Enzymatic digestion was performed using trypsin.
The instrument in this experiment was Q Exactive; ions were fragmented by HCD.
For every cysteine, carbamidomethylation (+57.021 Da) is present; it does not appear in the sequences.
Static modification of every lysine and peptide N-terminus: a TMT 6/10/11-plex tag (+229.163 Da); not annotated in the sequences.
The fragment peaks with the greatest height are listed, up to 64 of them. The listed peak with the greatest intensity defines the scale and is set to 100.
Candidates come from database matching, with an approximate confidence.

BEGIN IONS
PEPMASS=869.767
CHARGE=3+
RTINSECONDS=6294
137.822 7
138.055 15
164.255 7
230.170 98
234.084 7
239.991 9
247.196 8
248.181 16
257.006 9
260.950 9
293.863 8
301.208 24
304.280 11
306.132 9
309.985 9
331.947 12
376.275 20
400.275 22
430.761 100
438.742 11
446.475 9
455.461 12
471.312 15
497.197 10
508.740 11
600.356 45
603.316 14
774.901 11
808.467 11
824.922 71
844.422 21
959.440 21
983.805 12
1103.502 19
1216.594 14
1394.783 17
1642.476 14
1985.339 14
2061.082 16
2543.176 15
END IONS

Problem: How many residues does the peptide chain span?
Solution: Its length is 21 residues.

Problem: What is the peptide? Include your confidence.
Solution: AVAEEDN[Deamidated]GSIGEETDSSPGRK
Conf.: 99%
Also possible: n/a

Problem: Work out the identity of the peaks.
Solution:
ion	m/z
y6²⁺	430.761
cleaved tag	230.170
y14²⁺	824.922
b4	600.356
b1	301.208
b2	400.275
b6	844.422
b7	959.440
y1	376.275
b9	1103.502
b3	471.312
b10	1216.594
y9²⁺	603.316